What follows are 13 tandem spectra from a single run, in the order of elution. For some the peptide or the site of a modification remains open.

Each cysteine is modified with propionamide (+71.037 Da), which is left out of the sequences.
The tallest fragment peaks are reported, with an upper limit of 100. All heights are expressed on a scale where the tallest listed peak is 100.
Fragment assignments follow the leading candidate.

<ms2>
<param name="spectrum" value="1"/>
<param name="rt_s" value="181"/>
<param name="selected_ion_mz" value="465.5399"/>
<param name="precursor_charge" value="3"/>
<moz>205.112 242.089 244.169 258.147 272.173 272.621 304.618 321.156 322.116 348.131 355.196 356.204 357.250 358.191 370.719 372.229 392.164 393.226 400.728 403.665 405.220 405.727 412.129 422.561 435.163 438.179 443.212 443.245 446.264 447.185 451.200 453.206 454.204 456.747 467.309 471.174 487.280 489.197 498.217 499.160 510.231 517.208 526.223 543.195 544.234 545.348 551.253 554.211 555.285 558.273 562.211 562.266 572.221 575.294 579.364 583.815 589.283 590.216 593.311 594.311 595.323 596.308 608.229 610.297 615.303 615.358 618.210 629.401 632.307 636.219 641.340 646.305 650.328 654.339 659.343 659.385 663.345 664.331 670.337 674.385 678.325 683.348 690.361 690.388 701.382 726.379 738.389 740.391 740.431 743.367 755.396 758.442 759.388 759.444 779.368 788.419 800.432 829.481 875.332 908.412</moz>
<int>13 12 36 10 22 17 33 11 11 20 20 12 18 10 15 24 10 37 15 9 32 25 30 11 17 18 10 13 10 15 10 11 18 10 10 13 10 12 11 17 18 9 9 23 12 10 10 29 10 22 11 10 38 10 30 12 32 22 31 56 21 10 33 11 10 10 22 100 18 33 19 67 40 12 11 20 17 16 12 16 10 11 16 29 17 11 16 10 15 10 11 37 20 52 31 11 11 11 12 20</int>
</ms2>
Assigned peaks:
y2+ +PK 244.169
y5+ +SEE 589.283
y6+ +G 646.305
y7+ +L 759.388
b3+ +[Formyl]-MHD 412.129
b4+ +S 499.160
b5+ +H 636.219
b7++ +LG 403.665
b8++ +S 447.185
y3-H2O+ 355.196
b5-H2O+ 618.210
b8-H2O++ 438.179
a5+ 608.229
Sequence: [Formyl]-MHDSHLGSEEPK
Confidence: 85%

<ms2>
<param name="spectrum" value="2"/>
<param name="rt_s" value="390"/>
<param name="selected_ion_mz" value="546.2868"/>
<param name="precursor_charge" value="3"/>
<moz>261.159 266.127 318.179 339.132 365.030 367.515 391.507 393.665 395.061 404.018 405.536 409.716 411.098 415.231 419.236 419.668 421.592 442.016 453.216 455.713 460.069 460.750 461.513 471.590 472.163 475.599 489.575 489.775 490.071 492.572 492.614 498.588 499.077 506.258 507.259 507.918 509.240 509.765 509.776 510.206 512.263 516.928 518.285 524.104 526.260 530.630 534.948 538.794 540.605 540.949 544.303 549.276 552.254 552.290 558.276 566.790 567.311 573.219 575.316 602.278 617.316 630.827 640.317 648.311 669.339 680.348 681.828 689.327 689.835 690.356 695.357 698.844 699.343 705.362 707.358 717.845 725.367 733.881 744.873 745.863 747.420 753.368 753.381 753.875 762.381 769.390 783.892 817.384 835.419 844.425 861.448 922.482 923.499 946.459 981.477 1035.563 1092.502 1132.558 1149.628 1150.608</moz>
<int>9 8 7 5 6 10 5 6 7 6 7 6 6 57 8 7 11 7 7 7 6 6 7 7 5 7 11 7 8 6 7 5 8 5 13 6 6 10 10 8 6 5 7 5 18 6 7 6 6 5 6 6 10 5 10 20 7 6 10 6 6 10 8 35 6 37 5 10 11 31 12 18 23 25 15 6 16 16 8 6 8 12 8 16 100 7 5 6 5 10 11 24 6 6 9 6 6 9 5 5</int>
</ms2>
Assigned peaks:
y3+ +GGK 261.159
y4+ +G 318.179
y5+ +P 415.231
y7+ +HQ 680.348
y8+ +K[GG] 922.482
y9+ +L 1035.563
y9++ 518.285
y10+ +N 1149.628
y10++ 575.316
y12++ +TE 690.356
y13++ +S 733.881
y14++ +G 762.381
b6+ 602.278
b14++ 745.863
y6-NH3+ 526.260
y9-NH3++ 509.776
y10-NH3++ 566.790
y11-H2O++ 630.827
y12-NH3++ 681.828
y13-NH3++ 725.367
y14-H2O++ 753.381
y14-NH3++ 753.875
p-NH3+++ 540.605
internal-HQ 266.127
Sequence: IGSTENLK[GG]HQPGGGK
Confidence: 90%

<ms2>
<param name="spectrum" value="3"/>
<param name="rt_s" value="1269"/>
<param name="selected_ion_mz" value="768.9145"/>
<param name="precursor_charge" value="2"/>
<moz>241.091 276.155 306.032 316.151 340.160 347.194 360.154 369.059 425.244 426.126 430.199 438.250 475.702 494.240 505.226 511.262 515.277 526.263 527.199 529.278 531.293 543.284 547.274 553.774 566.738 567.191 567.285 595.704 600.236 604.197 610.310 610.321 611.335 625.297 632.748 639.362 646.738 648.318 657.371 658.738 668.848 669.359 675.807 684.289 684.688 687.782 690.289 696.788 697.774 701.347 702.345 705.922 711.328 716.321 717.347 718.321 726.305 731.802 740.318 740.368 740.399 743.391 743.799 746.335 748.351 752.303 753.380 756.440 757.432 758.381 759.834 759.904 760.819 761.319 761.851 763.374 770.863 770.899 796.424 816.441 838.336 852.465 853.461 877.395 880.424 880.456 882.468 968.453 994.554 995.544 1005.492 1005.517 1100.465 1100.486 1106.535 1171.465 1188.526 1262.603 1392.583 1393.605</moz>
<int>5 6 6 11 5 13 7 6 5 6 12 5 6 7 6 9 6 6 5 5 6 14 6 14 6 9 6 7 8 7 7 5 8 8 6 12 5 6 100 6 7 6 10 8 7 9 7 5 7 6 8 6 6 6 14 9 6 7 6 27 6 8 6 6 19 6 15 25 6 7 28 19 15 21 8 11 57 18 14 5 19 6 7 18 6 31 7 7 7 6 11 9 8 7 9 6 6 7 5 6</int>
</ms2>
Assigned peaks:
y7+ 657.371
y8+ +V 756.440
y10+ +TH 994.554
y12++ +NI 611.335
y13++ +D 668.848
b3+ +SLD 316.151
b4+ +N 430.199
b5+ +I 543.284
b8+ +THV 880.456
b13+ 1262.603
b7-H2O+ 763.374
a8+ 852.465
p-H2O++ 759.904
internal-PGGGNK 511.262
Sequence: SLDNITHVPGGGNKK
Confidence: 99%

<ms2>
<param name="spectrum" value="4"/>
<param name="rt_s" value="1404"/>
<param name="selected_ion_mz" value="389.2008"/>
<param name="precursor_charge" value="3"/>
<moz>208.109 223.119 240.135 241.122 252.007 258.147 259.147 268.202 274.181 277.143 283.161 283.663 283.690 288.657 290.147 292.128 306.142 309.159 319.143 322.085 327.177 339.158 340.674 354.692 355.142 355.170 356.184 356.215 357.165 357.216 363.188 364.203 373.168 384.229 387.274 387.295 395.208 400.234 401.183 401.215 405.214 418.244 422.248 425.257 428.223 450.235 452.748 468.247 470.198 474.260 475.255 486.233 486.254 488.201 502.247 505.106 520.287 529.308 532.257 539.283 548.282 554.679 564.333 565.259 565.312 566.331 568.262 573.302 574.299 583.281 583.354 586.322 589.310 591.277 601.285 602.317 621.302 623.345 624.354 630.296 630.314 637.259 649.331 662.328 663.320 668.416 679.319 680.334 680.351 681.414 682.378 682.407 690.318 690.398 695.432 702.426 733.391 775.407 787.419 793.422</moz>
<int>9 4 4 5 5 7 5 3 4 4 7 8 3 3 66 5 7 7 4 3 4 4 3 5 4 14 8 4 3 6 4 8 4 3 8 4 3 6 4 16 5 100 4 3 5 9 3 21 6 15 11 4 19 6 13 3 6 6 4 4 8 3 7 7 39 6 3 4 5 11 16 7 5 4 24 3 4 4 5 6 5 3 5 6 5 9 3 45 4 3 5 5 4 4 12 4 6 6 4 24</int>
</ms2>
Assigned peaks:
y2+ +DR 290.147
y3+ +K 418.244
y4+ +F 565.312
y4++ 283.161
y5+ +D 680.334
y5++ 340.674
y6+ +L 793.422
b3+ +[Formyl]-SEK 373.168
b4+ +L 486.254
b5+ +D 601.285
y3-H2O+ 400.234
y3-NH3+ 401.215
y4-NH3+ 548.282
y5-H2O+ 662.328
y5-NH3+ 663.320
y6-H2O+ 775.407
y7-NH3++ 452.748
b4-H2O+ 468.247
b5-H2O+ 583.281
internal-EK-H2O 240.135
internal-EK 258.147
internal-KLD 357.216
Sequence: [Formyl]-SEKLDFKDR
Confidence: 85%

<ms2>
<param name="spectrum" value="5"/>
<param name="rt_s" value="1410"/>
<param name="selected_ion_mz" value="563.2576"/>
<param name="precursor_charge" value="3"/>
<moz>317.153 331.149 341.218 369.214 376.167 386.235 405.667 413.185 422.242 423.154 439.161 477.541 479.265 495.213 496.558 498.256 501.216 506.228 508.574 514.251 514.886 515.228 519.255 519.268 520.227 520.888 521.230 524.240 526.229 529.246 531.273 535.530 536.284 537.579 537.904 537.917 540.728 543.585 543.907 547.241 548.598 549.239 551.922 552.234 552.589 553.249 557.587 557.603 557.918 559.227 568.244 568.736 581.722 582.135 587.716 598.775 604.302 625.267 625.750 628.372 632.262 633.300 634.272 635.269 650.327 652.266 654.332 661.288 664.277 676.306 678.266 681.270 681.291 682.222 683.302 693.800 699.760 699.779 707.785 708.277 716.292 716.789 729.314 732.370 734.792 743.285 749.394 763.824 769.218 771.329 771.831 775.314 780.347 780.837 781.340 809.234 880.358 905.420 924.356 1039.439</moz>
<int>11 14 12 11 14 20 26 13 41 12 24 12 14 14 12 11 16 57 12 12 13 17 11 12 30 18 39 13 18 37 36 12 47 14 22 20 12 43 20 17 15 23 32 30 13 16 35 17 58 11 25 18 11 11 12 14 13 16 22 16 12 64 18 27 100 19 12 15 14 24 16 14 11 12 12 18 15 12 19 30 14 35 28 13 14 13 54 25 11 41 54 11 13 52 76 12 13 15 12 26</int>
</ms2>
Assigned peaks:
y3+ +FQK 422.242
y4+ +N 536.284
y5+ +N 650.327
y6+ +V 749.394
y11++ 716.292
b4+ 552.234
b5+ +E 681.270
b6++ +E 405.667
b12++ 771.329
y4-NH3+ 519.255
y5-NH3+ 633.300
y5-NH3++ 317.153
y6-NH3+ 732.370
y12-NH3++ 771.831
a4+ 524.240
p-NH3+++ 557.587
p-NH3+++ 13C 557.918
Sequence: KKELEEEVNNFQK with an iron(III) ion in place of three protons (+52.911 Da); the site is not settled
Confidence: 90%

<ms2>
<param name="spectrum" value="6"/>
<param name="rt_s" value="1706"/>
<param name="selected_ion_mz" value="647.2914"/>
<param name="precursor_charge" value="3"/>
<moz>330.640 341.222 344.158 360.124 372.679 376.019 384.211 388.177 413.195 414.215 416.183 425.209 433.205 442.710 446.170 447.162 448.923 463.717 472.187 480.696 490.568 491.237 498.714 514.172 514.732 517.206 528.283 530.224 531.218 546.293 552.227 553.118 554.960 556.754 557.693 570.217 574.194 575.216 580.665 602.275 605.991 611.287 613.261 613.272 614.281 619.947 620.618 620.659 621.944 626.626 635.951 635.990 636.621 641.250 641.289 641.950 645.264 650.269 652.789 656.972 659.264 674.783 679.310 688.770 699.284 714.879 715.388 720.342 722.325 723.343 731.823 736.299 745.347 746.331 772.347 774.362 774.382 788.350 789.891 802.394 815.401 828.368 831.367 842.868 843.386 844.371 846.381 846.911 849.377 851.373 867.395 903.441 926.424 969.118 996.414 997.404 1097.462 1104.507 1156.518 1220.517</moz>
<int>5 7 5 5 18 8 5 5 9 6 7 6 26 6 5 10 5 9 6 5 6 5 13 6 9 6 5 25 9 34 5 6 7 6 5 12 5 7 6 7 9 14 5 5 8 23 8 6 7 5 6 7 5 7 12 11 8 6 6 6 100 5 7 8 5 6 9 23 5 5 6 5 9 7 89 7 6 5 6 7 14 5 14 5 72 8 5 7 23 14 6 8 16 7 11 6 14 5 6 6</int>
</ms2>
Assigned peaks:
y4+ 433.205
y5+ +I 546.293
y6+ +C 720.342
y7+ +E 849.377
y8+ +M[Oxidation] 996.414
y8++ 498.714
y9+ +T 1097.462
y11++ +IA 641.289
b4+ 530.224
b5+ +E 659.264
b6+ +I 772.347
b7+ +A 843.386
b10+ +TM[Oxidation]E 1220.517
y4-NH3+ 416.183
y7-H2O+ 831.367
y10-CH4SO+ 1104.507
b5-H2O+ 641.250
b7-H2O++ 413.195
b8-H2O+ 926.424
b8-H2O++ 463.717
b10-CH4SO+ 1156.518
b11-H2O++ 688.770
internal-CINN[Deamidated] 517.206
Sequence: EREDEIATM[Oxidation]ECINN[Deamidated]GK
Confidence: 80%
Alternative assignments: EREDEIATM[Oxidation]ECIN[Deamidated]NGK [15%]
The doubt is over which residue is modified.

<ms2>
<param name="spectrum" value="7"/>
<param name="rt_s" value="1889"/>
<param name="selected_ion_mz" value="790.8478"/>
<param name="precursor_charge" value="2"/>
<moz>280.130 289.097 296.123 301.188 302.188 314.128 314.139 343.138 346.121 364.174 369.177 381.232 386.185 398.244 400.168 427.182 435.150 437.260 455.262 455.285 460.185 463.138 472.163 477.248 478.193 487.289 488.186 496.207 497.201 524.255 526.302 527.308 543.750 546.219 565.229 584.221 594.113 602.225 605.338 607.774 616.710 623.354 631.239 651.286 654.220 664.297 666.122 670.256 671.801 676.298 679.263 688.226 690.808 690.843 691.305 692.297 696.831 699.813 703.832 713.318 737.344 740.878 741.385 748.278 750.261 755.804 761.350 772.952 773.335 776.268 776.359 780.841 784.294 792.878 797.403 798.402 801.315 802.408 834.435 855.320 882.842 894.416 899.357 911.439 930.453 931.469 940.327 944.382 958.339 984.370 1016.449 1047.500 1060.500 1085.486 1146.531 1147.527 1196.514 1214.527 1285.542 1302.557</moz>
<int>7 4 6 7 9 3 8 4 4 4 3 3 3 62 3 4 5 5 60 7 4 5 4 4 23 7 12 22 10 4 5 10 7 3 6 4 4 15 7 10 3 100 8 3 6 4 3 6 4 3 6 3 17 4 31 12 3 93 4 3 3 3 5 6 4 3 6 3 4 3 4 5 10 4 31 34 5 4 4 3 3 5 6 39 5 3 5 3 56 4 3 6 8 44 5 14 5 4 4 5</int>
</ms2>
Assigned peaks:
y3+ +PGK 301.188
y4+ +P 398.244
y5+ +G 455.262
y6+ +A 526.302
y7+ +P 623.354
y8+ +C 797.403
y9+ +N 911.439
y10+ +C 1085.486
y11+ +E 1214.527
y11++ 607.774
y12++ +S 651.286
y13++ +P 699.813
b3+ +[Glu->pyro-Glu]-EAP 280.130
b5+ +SE 496.207
b6+ +C 670.256
b7+ +N 784.294
b8+ +C 958.339
y9-NH3+ 894.416
y11-H2O+ 1196.514
y13-H2O++ 690.808
y13-NH3++ 691.305
b5-H2O+ 478.193
b8-H2O+ 940.327
internal-CN 289.097
internal-CPAG 400.168
internal-PAGPPG 477.248
internal-PSEC 488.186
internal-PSECN 602.225
internal-PSECNC 776.268
Sequence: [Glu->pyro-Glu]-EAPSECNCPAGPPGK
Confidence: 75%

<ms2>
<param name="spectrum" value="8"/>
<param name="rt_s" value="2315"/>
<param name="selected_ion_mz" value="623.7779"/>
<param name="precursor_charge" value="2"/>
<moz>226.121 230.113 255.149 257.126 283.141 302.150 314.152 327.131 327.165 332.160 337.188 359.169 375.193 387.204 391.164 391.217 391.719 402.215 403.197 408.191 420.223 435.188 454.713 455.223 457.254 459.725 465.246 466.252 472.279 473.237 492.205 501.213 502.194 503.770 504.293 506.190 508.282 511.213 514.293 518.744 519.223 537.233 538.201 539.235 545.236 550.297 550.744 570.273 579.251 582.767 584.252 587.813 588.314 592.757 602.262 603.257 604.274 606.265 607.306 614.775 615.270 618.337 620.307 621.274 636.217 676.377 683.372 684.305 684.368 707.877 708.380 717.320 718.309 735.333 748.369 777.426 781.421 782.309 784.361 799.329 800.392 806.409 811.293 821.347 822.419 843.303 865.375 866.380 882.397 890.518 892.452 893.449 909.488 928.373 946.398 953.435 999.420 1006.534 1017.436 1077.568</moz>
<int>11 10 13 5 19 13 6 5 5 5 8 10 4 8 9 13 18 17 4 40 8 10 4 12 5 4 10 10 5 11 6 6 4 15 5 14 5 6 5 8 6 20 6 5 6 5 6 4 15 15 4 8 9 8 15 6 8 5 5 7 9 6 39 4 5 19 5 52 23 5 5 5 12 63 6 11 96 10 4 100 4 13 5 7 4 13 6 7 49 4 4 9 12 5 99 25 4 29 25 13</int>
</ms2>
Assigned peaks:
y3+ +NM[Oxidation]K 408.191
y4+ +E 537.233
y5+ +F 684.305
y6+ +D 799.329
y7+ +F 946.398
y8+ +A 1017.436
b3+ +AGT 230.113
y3-NH3+ 391.164
y4-CH4SO+ 473.237
y4-H2O+ 519.223
y5-CH4SO+ 620.307
y6-CH4SO+ 735.333
y6-NH3+ 782.309
y7-CH4SO+ 882.397
y8-CH4SO+ 953.435
y8-H2O+ 999.420
y9-H2O++ 550.744
y10-H2O++ 579.251
b4-H2O+ 283.141
b6-H2O+ 545.236
b8-H2O+ 821.347
p-H2O++ 614.775
internal-TAFD 435.188
internal-DFEN 506.190
Sequence: AGTAFDFENM[Oxidation]K
Confidence: 99%

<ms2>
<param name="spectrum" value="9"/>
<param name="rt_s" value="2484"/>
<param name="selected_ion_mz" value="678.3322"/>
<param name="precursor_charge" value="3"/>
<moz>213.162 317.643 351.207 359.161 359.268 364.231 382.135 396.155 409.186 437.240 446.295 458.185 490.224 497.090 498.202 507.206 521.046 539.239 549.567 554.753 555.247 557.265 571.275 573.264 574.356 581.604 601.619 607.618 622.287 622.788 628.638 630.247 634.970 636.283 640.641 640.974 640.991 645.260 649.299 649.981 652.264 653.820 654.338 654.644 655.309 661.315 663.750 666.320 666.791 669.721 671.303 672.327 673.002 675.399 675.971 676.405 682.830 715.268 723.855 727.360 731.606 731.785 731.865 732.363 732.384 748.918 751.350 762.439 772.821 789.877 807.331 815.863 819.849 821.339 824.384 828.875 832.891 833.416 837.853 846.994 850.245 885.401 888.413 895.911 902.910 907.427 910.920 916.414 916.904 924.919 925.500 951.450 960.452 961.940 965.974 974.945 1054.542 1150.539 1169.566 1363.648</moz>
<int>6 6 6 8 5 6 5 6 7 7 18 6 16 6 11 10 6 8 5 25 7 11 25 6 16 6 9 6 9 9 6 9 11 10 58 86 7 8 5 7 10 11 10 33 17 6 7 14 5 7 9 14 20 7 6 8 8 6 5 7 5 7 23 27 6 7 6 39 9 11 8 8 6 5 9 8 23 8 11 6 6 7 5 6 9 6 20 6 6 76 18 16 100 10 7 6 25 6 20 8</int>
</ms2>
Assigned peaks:
y3+ +LVK 359.268
y4+ +S 446.295
y5+ +Q 574.356
y6+ +T 675.399
y7+ +S 762.439
y8+ +Y 925.500
y9+ +E 1054.542
y10+ +D 1169.566
y11++ +H 653.820
y12+ +G 1363.648
y13++ +V 731.865
y15++ +SD 832.891
y17++ +S[Dehydrated]S 910.920
y17+++ 607.618
y18++ +V 960.452
y18+++ 640.641
b2+ +IV 213.162
b6+ 571.275
b8+ +VG 727.360
b10++ +HD 490.224
b11++ +E 554.753
b12++ +Y 636.283
b16++ 837.853
y15-NH3++ 824.384
y18-H2O++ 951.450
b4-H2O+ 351.207
b16-H2O++ 828.875
b17-H2O++ 885.401
p-H2O+++ 672.327
internal-HDE 382.135
internal-DVGH 409.186
y18+++ 13C 640.974
y13++ 13C 732.363
Sequence: IVS[Dehydrated]SSDVGHDEYSTQSLVK
Confidence: 45%
Alternative assignments: IVSS[Dehydrated]SDVGHDEYSTQSLVK [45%]
The doubt is over which residue is modified.

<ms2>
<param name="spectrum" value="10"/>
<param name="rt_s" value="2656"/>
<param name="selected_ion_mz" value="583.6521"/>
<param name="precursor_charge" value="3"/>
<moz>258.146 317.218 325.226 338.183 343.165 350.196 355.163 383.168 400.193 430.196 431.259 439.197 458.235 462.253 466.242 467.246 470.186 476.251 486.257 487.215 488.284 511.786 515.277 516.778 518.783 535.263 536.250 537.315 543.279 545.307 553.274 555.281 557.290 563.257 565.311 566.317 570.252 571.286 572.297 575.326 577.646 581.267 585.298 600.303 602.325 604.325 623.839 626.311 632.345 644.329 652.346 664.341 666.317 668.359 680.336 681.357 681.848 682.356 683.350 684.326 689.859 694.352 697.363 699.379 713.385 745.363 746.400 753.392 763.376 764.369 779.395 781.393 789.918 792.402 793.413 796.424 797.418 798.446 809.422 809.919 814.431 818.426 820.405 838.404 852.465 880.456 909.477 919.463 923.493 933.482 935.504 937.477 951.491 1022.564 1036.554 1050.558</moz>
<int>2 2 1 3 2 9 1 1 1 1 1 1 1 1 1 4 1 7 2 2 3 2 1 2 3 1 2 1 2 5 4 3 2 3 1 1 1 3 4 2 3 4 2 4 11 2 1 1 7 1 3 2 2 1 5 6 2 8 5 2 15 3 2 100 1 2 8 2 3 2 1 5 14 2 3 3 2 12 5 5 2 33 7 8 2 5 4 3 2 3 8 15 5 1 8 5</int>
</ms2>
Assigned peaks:
y2+ +K[Acetyl]K 317.218
y3+ +N 431.259
y4+ +G 488.284
y5+ +G 545.307
y6+ +G 602.325
y7+ +P 699.379
y7++ 350.196
y8+ +V 798.446
y9+ +H 935.504
y10+ +T 1036.554
y10++ 518.783
y11++ +I 575.326
y12++ +N 632.345
y13++ +D 689.859
y14++ +L 746.400
y15++ +S 789.918
y16++ +G 818.426
b3+ +IGS 258.146
b5+ +LD 486.257
b6+ +N 600.303
b7+ +I 713.385
b8+ +T 814.431
b9+ +H 951.491
b9++ 476.251
b10+ +V 1050.558
y6-NH3+ 585.298
y7-NH3+ 682.356
y11-H2O++ 566.317
y12-NH3++ 623.839
y15-NH3++ 781.393
y16-H2O++ 809.422
y16-NH3++ 809.919
b8-H2O+ 796.424
b9-H2O+ 933.482
b9-H2O++ 467.246
b10-H2O++ 516.778
b11-H2O++ 565.311
b16-NH3++ 793.413
a9+ 923.493
a10+ 1022.564
p-H2O+++ 577.646
internal-THV 338.183
internal-PGGGN 383.168
internal-SLDN 430.196
internal-NITH 466.242
internal-PGGGNK[Acetyl] 553.274
Sequence: IGSLDNITHVPGGGNK[Acetyl]K
Confidence: 90%

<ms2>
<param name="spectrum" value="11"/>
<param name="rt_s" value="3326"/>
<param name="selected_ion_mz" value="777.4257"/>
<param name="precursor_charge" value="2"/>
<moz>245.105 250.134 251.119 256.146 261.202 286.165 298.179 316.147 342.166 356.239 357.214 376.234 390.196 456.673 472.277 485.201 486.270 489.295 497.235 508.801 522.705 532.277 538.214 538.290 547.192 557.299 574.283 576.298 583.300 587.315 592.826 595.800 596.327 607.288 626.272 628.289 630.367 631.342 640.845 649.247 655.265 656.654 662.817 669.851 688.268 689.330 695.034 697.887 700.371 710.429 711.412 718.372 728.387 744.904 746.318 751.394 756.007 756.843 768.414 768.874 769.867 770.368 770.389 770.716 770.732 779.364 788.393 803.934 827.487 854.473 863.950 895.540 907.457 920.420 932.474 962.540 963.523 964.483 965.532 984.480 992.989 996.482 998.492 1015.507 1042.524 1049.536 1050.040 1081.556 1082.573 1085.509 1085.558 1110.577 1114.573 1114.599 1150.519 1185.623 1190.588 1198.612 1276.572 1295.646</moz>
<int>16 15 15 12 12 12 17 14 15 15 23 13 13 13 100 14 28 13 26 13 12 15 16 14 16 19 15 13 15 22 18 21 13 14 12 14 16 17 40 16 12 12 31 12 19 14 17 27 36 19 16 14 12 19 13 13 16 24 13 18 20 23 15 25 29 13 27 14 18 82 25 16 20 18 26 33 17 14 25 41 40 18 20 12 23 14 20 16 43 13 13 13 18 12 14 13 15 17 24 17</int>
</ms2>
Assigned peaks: -
Sequence: unassigned

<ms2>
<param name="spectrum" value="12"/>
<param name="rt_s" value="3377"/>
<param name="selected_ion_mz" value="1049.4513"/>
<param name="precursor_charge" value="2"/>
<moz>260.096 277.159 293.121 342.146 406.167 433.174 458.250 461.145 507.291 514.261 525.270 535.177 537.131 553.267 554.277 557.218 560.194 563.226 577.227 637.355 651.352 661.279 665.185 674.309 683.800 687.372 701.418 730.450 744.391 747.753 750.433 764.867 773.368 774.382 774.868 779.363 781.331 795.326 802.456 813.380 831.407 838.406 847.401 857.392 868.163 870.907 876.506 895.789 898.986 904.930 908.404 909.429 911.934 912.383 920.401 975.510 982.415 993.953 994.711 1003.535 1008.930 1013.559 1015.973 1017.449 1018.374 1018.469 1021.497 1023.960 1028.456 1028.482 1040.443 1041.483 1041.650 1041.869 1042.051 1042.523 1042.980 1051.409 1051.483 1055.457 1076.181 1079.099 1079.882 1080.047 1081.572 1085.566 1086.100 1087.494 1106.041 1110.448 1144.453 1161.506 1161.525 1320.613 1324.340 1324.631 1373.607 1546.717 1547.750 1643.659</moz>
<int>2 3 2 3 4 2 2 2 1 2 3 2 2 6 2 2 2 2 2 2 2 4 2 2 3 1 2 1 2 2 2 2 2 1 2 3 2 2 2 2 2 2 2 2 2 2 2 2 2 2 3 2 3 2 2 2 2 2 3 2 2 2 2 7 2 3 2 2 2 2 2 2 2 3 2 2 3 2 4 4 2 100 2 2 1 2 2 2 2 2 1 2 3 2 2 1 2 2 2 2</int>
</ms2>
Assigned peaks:
y8+ 838.406
y9+ +A 909.429
y11+ +DH 1161.525
b3+ +[Formyl]-QEF 433.174
b5+ +EV 661.279
y10-H2O+ 1028.482
y13-CH4SO+ 1373.607
p-CH4SO++ 1017.449
p-H2O++ 1040.443
Sequence: [Formyl]-QEFEVM[Oxidation]EDHAGTYGLGDR
Confidence: 35%

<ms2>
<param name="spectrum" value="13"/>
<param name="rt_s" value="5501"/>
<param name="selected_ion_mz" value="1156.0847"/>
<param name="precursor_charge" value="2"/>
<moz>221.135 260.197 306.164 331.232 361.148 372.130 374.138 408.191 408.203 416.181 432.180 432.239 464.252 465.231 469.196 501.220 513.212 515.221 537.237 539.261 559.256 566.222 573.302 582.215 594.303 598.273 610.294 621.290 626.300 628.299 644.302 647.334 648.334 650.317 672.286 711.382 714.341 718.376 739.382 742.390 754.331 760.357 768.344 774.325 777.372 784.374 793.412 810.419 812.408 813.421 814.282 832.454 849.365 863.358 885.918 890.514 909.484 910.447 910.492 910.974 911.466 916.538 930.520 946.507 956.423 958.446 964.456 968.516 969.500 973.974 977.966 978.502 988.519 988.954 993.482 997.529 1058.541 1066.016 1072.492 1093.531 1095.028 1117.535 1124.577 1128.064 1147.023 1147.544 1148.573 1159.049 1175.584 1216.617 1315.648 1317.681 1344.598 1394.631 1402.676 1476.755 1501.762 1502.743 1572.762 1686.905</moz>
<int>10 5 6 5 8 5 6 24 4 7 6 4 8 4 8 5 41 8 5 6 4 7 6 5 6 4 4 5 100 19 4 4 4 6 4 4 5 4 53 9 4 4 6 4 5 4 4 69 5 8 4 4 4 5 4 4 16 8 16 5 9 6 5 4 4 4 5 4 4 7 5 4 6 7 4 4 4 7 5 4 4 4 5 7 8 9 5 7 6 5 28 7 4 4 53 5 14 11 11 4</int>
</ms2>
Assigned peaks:
y2+ +LK 260.197
y3+ +A 331.232
y6+ +NSD 647.334
y7+ +A 718.376
y11+ 1147.544
y13+ +PA 1315.648
y14+ +S 1402.676
y15+ +V 1501.762
y16+ +A 1572.762
b4+ 513.212
b5+ +I 626.300
b6+ +L 739.382
b7+ +A 810.419
b8+ +V 909.484
b9-H2O+ 978.502
a3+ 372.130
a6+ 711.382
b8+ 13C 910.492
Sequence: [Glu->pyro-Glu]-ENCLILAVSPANSDLANSDALK
Confidence: 75%

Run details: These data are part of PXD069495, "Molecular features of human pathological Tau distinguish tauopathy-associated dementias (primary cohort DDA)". The sample derives from Homo sapiens. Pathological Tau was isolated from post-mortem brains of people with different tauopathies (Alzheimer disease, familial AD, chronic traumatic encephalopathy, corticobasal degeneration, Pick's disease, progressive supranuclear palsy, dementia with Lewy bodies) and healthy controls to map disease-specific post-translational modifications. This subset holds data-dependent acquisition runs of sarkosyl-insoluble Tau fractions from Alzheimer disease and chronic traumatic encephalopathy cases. Conditions of this sample: material: cerebral cortex; clinical group: Alzheimer disease; extract: sarkosyl-insoluble fraction. Proteins were proteolysed with trypsin. Instrument used: timsTOF Pro.